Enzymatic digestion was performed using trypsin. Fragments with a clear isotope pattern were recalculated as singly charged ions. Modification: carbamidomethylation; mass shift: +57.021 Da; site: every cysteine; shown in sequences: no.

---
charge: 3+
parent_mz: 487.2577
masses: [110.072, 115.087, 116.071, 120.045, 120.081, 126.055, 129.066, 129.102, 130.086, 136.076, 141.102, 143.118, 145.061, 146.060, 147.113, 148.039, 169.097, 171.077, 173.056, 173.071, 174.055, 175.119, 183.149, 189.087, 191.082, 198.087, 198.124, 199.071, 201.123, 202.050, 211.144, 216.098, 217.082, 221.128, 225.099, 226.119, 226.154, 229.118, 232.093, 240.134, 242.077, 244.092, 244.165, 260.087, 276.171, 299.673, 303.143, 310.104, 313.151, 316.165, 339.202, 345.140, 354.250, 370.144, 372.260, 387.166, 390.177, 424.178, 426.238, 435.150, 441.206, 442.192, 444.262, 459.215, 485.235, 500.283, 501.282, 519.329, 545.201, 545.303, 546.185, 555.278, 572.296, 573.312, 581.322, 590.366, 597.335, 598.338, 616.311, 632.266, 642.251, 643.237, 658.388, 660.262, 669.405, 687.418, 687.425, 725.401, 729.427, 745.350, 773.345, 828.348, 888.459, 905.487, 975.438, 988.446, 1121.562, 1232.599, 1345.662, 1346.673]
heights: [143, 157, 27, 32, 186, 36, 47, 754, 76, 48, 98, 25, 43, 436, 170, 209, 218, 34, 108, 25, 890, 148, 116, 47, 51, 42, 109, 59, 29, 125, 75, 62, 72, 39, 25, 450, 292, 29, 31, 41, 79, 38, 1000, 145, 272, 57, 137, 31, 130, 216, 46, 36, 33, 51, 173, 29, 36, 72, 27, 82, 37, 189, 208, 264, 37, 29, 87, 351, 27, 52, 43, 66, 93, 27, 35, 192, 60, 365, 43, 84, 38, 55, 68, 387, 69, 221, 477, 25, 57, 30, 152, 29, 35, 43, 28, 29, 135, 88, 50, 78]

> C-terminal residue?
K (lysine).

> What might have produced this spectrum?
IPQSEW(diox)PAFKPK (confidence 90%)

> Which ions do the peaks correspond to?
m/z 147.113: y1
m/z 244.165: y2
m/z 372.260: y3
m/z 519.329: y4
m/z 590.366: y5
m/z 687.418: y6
m/z 905.487: y7
m/z 1121.562: y9
m/z 1346.673: y11
m/z 211.144: b2
m/z 339.202: b3
m/z 426.238: b4
m/z 555.278: b5
m/z 773.345: b6
m/z 129.102: y1-H2O
m/z 130.086: y1-NH3
m/z 226.154: y2-H2O
m/z 354.250: y3-H2O
m/z 888.459: y7-NH3
m/z 1232.599: y10-NH3
m/z 616.311: y10-H2O++
m/z 183.149: a2
m/z 745.350: a6
m/z 313.151: int(PQS)
m/z 316.165: int(PAF)
m/z 345.140: int(QSE)
m/z 387.166: int(W(diox)PA)
m/z 435.150: int(SEW(diox))
m/z 442.192: int(PQSE)
m/z 444.262: int(PAFK)
m/z 660.262: int(PQSEW(diox))
m/z 120.081: immonium F

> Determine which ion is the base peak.
The signal at m/z 244.165 is annotated y2: the last 2 residues (PK), charge 1+.

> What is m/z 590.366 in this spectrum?
m/z 590.366 is y5: the last 5 residues (AFKPK), charge 1+.

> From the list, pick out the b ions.
b2, b3, b4, b5 and b6.